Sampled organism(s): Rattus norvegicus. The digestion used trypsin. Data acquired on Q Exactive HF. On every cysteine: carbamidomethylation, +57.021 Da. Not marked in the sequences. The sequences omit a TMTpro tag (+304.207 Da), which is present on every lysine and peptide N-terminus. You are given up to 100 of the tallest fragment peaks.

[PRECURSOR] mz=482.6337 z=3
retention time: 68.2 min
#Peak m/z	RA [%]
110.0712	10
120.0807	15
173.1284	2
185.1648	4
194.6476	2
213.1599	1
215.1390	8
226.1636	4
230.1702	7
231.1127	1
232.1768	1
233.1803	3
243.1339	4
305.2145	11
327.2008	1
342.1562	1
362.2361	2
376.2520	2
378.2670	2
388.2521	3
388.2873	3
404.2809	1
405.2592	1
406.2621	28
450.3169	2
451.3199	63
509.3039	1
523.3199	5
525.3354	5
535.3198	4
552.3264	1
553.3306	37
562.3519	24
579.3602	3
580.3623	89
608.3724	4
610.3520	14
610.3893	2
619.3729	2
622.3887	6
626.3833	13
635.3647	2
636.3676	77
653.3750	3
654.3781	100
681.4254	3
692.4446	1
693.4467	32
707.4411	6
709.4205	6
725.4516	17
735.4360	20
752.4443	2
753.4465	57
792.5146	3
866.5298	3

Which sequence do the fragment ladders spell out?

With a charge of 3+, the precursor at m/z 482.6337 amounts to 1444.879 Da as a neutral molecule.

y ions in order from the C-terminus, measured from water plus a proton (19.018):
y1 451.3199: +432.3021 = K(+304.21)
y2 580.3623: +129.0424 = E
y3 693.4467: +113.0844 = L/I
y4 792.5146: +99.0679 = V
End of the y ladder to MH+: 653.37 = a gap, left open

The b series is read from the N-terminus and starts from a proton (1.007):
b1 406.2621: +405.2548 = T with the terminal +304.21
b2 553.3306: +147.0685 = F
b3 654.3781: +101.0475 = T
b4 753.4465: +99.0684 = V
b5 866.5298: +113.0833 = L/I
From the final b ion to the full peptide (MH+, water subtracted): 561.35 = a gap, perhaps E + K(+304.21)

The assignment is TFTVIEK, and calculation gives its mass as 1444.879 Da. The ladders do not distinguish L from I.

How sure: 0.99
Peak annotations: F immonium (120.0807), int(VI-CO) (185.1648), int(VI) (213.1599), int(IE-CO) (215.1390), y1++ (226.1636), int(IE) (243.1339), tag ion (305.2145), a1+ (378.2670), y4-NH3++ (388.2521), b1+ (406.2621), y1+ (451.3199), a2+ (525.3354), b2-H2O+ (535.3198), b2+ (553.3306), y2-H2O+ (562.3519), y2+ (580.3623), a3+ (626.3833), b3-H2O+ (636.3676), b3+ (654.3781), y3+ (693.4467), a4+ (725.4516), b4-H2O+ (735.4360), b4+ (753.4465), y4+ (792.5146), b5+ (866.5298)